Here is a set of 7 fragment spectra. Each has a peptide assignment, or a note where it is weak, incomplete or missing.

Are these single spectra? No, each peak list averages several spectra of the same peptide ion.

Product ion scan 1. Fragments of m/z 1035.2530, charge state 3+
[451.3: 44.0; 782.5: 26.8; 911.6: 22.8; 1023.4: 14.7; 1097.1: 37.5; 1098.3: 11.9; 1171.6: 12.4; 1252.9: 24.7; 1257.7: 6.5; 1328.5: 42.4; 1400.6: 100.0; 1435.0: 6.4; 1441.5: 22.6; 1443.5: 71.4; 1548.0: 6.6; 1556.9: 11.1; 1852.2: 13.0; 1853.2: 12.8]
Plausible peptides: {"[+304.2054]-C[+57.0215]NLAGK[+304.2054]PVVTATQMLESMIK[+304.2054]": 0.90}
Share of listed intensity explained: 43%
Fragment matches: 451.3 = y1, 782.5 = y4, 911.6 = y5, 1097.1 = b15++, 1171.6 = y16++, 1252.9 = b6, 1548.0 = b9, 1556.9 = y11, 1852.2 = y14, 1853.2 = y14 M+1

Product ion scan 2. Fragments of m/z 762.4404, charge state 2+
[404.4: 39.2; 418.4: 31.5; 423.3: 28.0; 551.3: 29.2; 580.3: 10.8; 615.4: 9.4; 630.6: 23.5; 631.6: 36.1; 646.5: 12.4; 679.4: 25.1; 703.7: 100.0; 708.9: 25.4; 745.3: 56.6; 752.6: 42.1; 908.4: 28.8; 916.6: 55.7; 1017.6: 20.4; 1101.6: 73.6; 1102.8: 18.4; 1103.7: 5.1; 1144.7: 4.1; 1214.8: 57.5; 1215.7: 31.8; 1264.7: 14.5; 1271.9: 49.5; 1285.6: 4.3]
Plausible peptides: {"[+304.2054]-VLVTGAAGQIGYA": 0.99}
Share of listed intensity explained: 52%
Fragment matches: 404.4 = b1, 423.3 = y4, 551.3 = y5, 679.4 = y7, 908.4 = y10, 916.6 = b7, 1101.6 = b9, 1102.8 = b9 M+1, 1214.8 = b10, 1215.7 = b10 M+1, 1271.9 = b11

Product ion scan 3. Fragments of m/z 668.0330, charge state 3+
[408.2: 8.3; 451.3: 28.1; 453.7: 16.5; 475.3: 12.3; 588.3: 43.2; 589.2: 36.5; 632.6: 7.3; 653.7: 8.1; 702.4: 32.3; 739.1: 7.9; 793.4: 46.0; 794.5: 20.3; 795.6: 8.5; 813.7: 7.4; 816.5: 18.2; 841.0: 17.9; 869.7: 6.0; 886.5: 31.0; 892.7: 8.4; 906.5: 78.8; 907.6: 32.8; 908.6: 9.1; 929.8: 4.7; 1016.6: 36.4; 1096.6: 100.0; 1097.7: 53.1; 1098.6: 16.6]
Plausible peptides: {"[+304.2054]-TLNC[+57.0215]LPIANIEHFR": 0.90}
Share of listed intensity explained: 62%
Fragment matches: 408.2 = y6++, 588.3 = y4, 793.4 = b4, 794.5 = b4 M+1, 841.0 = b12++, 886.5 = y7, 906.5 = b5, 907.6 = b5 M+1, 1096.6 = y9, 1097.7 = y9 M+1

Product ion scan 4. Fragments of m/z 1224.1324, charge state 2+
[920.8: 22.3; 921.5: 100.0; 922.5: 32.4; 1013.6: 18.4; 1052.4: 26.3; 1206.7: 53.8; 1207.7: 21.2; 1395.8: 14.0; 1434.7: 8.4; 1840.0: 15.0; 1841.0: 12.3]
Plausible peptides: {"[+304.2054]-GMDVVDMGN[+0.9840]PLSVPVGGATLGR": 0.60, "something unlisted": 0.40}
Fragment matches: 920.8 = y19++, 921.5 = b6, 922.5 = b6 M+1, 1013.6 = y11, 1052.4 = b7, 1206.7 = y13-NH3, 1207.7 = y13-NH3 M+1, 1395.8 = y15, 1434.7 = b11, 1840.0 = y19, 1841.0 = y19 M+1

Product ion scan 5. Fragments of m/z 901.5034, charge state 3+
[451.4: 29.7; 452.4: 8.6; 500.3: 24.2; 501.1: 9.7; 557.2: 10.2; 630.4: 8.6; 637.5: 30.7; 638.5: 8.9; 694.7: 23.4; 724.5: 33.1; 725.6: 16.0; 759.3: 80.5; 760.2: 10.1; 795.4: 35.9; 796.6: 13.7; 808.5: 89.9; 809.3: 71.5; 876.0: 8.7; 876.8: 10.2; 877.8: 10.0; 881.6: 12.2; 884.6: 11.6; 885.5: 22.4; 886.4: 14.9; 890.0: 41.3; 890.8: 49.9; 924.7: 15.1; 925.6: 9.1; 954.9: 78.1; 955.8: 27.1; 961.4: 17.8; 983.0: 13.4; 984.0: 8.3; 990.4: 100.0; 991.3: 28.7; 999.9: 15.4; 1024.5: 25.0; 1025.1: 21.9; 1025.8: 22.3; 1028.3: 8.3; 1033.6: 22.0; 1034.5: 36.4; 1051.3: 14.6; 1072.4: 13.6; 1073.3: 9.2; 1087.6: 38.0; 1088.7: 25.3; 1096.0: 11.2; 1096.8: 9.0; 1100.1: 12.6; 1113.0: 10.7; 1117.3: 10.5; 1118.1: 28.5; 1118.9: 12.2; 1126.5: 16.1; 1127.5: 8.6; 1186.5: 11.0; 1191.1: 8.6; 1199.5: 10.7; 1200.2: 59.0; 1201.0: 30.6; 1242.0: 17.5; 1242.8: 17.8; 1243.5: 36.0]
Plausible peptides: {"[+304.2054]-FK[+304.2054]DIFQEVYEASWK[+304.2054]": 0.99}
Share of listed intensity explained: 51%
Fragment matches: 451.4 = y1, 500.3 = b3++, 557.2 = b4++, 637.5 = y2, 638.5 = y2 M+1, 694.7 = b6++, 724.5 = y3, 725.6 = y3 M+1, 759.3 = b7++, 795.4 = y4, 796.6 = y4 M+1, 808.5 = b8++, 884.6 = b2, 890.0 = b9++, 924.7 = y5, 925.6 = y5 M+1, 954.9 = b10++, 990.4 = b11++, 1033.6 = b12++, 1087.6 = y6, 1088.7 = y6 M+1, 1126.5 = b13++ or y13++, 1186.5 = y7, 1242.8 = b5-NH3

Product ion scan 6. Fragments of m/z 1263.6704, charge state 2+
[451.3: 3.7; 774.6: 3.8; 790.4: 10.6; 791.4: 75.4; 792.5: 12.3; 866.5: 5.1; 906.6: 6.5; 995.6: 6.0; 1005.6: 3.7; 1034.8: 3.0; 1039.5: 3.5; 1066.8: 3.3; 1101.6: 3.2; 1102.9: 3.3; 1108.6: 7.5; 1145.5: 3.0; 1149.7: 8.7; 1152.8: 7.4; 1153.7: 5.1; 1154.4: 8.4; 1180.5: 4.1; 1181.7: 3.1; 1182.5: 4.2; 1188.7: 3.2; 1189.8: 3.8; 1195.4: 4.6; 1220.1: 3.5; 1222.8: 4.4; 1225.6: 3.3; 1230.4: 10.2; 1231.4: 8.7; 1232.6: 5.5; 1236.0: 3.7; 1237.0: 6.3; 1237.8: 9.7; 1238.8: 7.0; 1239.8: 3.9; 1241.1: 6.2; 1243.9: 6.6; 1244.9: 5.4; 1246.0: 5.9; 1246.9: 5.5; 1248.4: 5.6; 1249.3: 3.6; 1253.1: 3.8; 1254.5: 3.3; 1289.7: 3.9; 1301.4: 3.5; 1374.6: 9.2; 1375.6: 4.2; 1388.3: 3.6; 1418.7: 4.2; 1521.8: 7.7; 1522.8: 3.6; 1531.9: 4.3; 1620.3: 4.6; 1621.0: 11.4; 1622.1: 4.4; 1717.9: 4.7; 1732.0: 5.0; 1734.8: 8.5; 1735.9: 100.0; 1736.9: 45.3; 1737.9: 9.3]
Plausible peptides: {"[+304.2054]-EFTLAEIEHFVDPENK[+304.2054]": 0.99}
Share of listed intensity explained: 61%
Fragment matches: 451.3 = y1, 791.4 = y4, 792.5 = y4 M+1, 906.6 = y5, 995.6 = b6, 1005.6 = y6, 1108.6 = b7, 1237.8 = b8, 1238.8 = b8 M+1, 1289.7 = y8, 1374.6 = b9, 1375.6 = b9 M+1, 1418.7 = y9, 1521.8 = b10, 1522.8 = b10 M+1, 1531.9 = y10, 1621.0 = b11, 1622.1 = b11 M+1, 1717.9 = b12-H2O, 1732.0 = y12, 1735.9 = b12, 1736.9 = b12 M+1

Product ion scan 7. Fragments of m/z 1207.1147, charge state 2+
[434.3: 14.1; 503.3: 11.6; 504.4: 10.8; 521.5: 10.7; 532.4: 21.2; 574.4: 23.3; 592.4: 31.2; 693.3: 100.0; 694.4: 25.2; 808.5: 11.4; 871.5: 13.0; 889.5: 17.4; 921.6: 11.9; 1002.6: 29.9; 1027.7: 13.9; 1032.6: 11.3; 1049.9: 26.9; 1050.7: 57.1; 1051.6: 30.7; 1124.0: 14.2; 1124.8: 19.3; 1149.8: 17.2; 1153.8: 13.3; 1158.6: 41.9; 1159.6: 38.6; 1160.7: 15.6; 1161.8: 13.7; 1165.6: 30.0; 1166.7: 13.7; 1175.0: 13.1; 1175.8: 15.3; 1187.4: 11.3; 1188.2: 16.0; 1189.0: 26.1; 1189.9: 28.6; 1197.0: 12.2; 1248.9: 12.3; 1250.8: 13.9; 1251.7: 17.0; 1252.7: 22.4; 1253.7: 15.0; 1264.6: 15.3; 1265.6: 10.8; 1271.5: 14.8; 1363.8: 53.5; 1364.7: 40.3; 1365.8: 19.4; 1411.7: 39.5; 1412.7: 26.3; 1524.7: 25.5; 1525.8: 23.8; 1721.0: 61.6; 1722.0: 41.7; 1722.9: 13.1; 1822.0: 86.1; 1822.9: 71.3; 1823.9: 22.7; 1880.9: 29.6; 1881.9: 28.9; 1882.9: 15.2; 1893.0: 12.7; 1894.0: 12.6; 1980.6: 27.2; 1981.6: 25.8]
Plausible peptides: {"[+304.2054]-ESAPSIIFVDEIDSLC[+57.0215]GTR": 0.99}
Share of listed intensity explained: 62%
Fragment matches: 434.3 = b1, 503.3 = b2-H2O, 521.5 = b2, 574.4 = b3-H2O, 592.4 = b3, 693.3 = y6, 694.4 = y6 M+1, 808.5 = y7, 871.5 = b6-H2O, 889.5 = b6, 921.6 = y8, 1002.6 = b7, 1032.6 = y9-H2O, 1050.7 = y9, 1051.6 = y9 M+1, 1149.8 = b8, 1165.6 = y10, 1166.7 = y10 M+1, 1248.9 = b9, 1264.6 = y11, 1265.6 = y11 M+1, 1363.8 = b10, 1364.7 = b10 M+1, 1411.7 = y12, 1412.7 = y12 M+1, 1524.7 = y13, 1525.8 = y13 M+1, 1721.0 = b13, 1722.0 = b13 M+1, 1822.0 = y16, 1822.9 = y16 M+1, 1893.0 = y17, 1894.0 = y17 M+1

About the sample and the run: The sample under study is from Arabidopsis thaliana. Note that fragmentation was by CID. MS2 resolution: low (0.5 m/z tolerance).